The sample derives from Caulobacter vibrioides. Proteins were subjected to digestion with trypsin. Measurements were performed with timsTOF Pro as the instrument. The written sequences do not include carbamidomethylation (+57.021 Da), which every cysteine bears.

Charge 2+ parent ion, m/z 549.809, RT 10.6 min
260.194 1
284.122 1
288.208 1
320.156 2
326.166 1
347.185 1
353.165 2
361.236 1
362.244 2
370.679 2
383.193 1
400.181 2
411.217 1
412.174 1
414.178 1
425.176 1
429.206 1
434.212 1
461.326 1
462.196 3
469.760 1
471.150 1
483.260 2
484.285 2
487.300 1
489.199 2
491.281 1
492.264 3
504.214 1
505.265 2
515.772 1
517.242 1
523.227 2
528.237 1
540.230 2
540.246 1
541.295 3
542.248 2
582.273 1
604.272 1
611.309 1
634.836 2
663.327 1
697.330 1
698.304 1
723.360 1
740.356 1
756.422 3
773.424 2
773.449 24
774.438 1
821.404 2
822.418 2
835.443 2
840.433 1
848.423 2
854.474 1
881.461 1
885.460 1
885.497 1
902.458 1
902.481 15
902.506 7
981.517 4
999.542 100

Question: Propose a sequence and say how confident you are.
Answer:
- VPEGQQVTLK, confident

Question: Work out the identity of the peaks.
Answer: 260.194 y2, 284.122 internal PEG, 326.166 b3, 383.193 b4, 491.281 y9-18^2+, 541.295 p-17^2+, 756.422 y7-17, 773.449 y7, 821.404 b8-18, 885.460 y8-17, 902.506 y8, 981.517 y9-18, 999.542 y9

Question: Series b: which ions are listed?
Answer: b3 and b4.